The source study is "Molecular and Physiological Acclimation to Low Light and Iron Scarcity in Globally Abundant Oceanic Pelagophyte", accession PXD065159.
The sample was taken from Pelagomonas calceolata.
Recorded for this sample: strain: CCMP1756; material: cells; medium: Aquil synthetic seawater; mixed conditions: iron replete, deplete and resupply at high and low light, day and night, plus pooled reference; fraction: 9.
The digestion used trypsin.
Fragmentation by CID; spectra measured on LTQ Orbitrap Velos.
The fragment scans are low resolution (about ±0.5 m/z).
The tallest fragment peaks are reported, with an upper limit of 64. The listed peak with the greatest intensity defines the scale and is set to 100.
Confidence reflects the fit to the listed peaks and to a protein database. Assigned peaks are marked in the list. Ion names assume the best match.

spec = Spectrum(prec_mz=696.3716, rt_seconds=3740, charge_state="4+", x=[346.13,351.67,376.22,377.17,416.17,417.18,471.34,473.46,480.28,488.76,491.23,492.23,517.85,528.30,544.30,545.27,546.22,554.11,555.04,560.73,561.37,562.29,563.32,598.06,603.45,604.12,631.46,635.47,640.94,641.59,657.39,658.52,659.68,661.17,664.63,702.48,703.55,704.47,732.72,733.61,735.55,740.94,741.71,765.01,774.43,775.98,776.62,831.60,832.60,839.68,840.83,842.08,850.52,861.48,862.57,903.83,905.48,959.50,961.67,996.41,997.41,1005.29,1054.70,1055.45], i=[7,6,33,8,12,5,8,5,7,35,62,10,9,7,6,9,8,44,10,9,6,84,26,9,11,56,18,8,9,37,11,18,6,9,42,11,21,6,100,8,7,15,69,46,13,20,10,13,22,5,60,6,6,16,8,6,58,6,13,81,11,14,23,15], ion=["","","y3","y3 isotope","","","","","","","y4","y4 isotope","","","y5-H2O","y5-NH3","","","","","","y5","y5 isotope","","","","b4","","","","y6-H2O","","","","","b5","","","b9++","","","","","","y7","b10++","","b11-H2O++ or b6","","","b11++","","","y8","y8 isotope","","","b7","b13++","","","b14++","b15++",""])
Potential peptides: {"(+229.16)-SNSLAEQFK(+229.16)SEELSVLADSNR": "99%"}
Calculated monoisotopic mass: 2781.4550 Da
Precursor error: +0.8 ppm
From protein: ATP synthase F0 subunit 8 (atp8, A0A7U0KSF8)
Measured neutral mass: 2781.457 Da
Residues the ladder does not order: S1-L4, E6-Q7, F8-K9, E12-L13, S19-R21